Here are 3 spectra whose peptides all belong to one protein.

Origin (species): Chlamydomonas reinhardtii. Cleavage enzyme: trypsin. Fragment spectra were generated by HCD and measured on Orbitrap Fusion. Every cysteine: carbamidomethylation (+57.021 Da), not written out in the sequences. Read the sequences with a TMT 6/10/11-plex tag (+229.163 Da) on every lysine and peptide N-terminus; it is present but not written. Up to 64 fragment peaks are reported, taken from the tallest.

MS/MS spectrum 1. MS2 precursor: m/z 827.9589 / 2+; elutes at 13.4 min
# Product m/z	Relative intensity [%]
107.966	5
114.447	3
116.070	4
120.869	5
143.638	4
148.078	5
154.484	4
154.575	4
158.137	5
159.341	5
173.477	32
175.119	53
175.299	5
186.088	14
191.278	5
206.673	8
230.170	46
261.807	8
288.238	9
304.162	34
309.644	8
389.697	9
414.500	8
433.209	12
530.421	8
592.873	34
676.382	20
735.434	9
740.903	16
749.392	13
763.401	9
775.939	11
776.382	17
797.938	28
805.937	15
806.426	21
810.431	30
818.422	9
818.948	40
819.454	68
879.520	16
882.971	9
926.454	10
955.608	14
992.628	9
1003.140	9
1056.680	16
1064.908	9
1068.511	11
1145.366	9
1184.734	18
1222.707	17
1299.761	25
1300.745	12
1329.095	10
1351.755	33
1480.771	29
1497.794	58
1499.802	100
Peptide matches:
- KYELTEEER (confidence 0.95)
Peak labels: prec-NH3²⁺ = 819.454 | y1 = 175.119 | whole tag = 230.170 | prec-H2O²⁺ = 818.948 | y2 = 304.162 | b7 = 1351.755 | b7²⁺ = 676.382 | y6 = 776.382 | b6 = 1222.707 | b8²⁺ = 740.903 | y3 = 433.209 | b4 = 992.628

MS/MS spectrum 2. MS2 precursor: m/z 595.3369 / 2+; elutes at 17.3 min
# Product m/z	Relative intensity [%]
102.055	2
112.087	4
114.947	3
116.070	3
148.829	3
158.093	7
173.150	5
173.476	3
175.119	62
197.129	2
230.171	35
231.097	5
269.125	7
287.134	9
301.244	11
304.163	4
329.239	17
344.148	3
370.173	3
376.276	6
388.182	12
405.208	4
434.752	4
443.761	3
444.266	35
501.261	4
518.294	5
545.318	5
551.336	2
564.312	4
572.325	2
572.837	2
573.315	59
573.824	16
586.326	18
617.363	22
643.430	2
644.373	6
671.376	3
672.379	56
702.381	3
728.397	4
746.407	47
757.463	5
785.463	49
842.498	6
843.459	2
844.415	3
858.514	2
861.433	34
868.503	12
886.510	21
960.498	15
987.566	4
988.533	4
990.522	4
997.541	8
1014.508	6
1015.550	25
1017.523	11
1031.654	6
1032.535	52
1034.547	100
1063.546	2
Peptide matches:
- VDEVLTER (confidence 0.99)
Peak labels: y1 = 175.119 | b3 = 573.315 | b4 = 672.379 | b5 = 785.463 | y6 = 746.407 | b2 = 444.266 | whole tag = 230.171 | y7 = 861.433 | b7 = 1015.550 | y5 = 617.363 | b6 = 886.510 | prec-H2O²⁺ = 586.326 | b1 = 329.239 | b6-H2O = 868.503 | y3-NH3 = 388.182 | a1 = 301.244 | y2-NH3 = 287.134 | b7-H2O = 997.541 | y1-NH3 = 158.093 | a5 = 757.463 | internal TE = 231.097 | y4 = 518.294 | a3 = 545.318 | y3 = 405.208 | immonium R-NH3 = 112.087 | y2 = 304.163 | y6-H2O = 728.397 | internal DEV = 344.148 | a6 = 858.514 | immonium E = 102.055

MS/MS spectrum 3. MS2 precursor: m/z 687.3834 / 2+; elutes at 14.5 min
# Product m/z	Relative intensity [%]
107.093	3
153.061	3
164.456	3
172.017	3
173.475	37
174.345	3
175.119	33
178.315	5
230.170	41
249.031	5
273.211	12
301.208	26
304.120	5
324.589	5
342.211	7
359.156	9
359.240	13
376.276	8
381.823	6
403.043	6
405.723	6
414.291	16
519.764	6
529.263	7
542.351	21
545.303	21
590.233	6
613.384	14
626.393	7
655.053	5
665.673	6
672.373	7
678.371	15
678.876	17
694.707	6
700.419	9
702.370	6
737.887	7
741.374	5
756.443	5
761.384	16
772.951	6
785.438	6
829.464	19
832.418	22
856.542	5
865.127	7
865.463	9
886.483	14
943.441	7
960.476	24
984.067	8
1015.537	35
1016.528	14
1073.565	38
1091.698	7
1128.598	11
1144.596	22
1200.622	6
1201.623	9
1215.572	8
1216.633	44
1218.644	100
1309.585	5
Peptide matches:
- ALQASEGELAR (confidence 0.99)
Peak labels: whole tag = 230.170 | y10 = 1073.565 | b8 = 1015.537 | y1 = 175.119 | b1 = 301.208 | y9 = 960.476 | y8 = 832.418 | y5 = 545.303 | b3 = 542.351 | b6 = 829.464 | prec-NH3²⁺ = 678.876 | b2 = 414.291 | y7 = 761.384 | prec-H2O²⁺ = 678.371 | b7 = 886.483 | b4 = 613.384 | y3 = 359.240 | a1 = 273.211 | b9 = 1128.598 | b5 = 700.419 | y9-NH3 = 943.441 | y3-NH3 = 342.211

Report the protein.
Intraflagellar transport protein 74 (IFT74, Q6RCE1).

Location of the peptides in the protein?
VDEVLTER (229-236), ALQASEGELAR (299-309), KYELTEEER (330-338).

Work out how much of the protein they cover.
Sequence coverage is 4% (28 of 641 residues).